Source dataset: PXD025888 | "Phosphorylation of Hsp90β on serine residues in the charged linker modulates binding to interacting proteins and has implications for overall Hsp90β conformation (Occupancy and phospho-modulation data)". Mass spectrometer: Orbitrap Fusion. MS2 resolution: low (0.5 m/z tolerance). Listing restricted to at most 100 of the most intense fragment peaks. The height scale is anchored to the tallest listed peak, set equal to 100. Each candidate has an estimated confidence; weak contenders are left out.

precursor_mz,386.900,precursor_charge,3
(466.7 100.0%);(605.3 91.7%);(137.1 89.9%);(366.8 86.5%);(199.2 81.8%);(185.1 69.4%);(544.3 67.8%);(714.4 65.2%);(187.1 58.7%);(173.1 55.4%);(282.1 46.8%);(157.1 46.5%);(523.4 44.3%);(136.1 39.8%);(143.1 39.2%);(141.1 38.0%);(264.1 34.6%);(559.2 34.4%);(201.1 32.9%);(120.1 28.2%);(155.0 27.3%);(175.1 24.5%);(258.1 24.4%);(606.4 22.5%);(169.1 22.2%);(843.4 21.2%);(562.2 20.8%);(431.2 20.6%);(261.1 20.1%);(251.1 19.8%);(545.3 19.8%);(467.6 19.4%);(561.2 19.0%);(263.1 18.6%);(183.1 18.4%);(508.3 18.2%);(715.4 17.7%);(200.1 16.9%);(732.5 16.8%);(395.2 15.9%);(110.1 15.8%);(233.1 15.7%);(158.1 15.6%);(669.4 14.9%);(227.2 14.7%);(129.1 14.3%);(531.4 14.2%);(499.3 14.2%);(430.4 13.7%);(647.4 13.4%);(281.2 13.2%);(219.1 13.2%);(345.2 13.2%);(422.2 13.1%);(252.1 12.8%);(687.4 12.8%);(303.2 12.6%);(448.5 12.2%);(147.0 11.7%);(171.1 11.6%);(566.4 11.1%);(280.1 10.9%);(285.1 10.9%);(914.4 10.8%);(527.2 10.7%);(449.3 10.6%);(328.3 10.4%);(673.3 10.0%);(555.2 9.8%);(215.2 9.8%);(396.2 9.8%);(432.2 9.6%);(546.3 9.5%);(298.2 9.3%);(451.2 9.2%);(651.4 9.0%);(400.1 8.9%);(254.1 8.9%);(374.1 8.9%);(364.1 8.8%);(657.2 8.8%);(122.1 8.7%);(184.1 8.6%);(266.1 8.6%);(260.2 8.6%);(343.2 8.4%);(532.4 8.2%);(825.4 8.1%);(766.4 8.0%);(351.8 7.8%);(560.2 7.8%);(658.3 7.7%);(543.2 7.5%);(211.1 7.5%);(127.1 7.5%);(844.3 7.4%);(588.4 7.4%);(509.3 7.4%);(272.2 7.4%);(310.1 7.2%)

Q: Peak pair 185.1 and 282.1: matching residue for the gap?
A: Between the peaks lies a gap of 97.0, matching proline (P), for which the residue mass is 97.1.

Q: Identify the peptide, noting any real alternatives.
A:
  LLAEGINR(+10.01)PR(+10.01) 0.99

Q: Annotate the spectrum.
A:
185.1 y1
199.2 a2
227.2 b2
264.1 y2-18
282.1 y2
298.2 b3
366.8 y6^2
431.2 y7^2 or y3-17
466.7 y8^2
523.4 y9^2
544.3 y4-18
545.3 y4-18 iso1
562.2 y4
732.5 y6

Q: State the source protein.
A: DNA topoisomerase 3-beta-1 (TOP3B, O95985), residues 370 to 379.

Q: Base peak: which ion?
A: The peak at m/z 466.7 is the ion y8^2, which here means the last 8 residues (AEGINRPR), charge 2+.